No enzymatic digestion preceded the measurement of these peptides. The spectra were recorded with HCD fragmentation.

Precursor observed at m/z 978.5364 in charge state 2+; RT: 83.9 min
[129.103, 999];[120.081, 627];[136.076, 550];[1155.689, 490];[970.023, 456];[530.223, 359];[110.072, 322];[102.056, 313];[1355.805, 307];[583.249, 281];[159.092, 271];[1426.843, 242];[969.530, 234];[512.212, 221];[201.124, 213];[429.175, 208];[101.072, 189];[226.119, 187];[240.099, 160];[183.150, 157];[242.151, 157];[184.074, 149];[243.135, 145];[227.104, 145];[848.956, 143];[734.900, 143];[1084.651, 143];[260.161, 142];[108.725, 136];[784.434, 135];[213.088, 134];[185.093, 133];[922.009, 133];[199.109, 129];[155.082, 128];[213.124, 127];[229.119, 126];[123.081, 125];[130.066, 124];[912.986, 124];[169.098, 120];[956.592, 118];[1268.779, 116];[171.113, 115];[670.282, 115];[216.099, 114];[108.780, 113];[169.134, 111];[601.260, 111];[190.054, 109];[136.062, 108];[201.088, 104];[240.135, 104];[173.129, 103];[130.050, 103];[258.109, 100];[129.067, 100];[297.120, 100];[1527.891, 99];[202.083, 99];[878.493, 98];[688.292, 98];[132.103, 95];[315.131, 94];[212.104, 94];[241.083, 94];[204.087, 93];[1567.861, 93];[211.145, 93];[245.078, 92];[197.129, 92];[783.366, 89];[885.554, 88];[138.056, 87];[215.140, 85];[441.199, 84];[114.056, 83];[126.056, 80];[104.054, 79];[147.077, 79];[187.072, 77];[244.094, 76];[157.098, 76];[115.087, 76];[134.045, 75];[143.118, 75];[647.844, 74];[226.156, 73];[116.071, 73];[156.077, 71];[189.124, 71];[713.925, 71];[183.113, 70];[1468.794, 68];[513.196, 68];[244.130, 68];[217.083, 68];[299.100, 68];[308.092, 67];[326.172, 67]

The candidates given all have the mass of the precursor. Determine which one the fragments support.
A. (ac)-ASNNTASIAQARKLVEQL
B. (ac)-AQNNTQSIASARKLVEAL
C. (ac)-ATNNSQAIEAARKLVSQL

A, (ac)-ASNNTASIAQARKLVEQL.

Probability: 99%
Ion assignments: 101.07 Q immonium | 102.06 E immonium | 114.06 b1 | 132.10 y1 | 201.09 b2 | 242.15 y2-H2O | 243.14 y2-NH3 | 260.16 y2 | 297.12 b3-H2O | 315.13 b3 | 429.18 b4 | 512.21 b5-H2O | 513.20 b5-NH3 | 530.22 b5 | 583.25 b6-H2O | 601.26 b6 | 670.28 b7-H2O | 688.29 b7 | 713.93 y13²⁺ | 734.90 b14²⁺ | 783.37 b8-H2O | 784.43 b15²⁺ | 848.96 b16²⁺ | 878.49 y16²⁺ | 885.55 y7 | 912.99 b17²⁺ | 922.01 y17²⁺ | 956.59 y8 | 969.53 p-H2O²⁺ | 970.02 p-NH3²⁺ | 1084.65 y9 | 1155.69 y10 | 1268.78 y11 | 1355.81 y12 | 1426.84 y13 | 1468.79 b14 | 1527.89 y14 | 1567.86 b15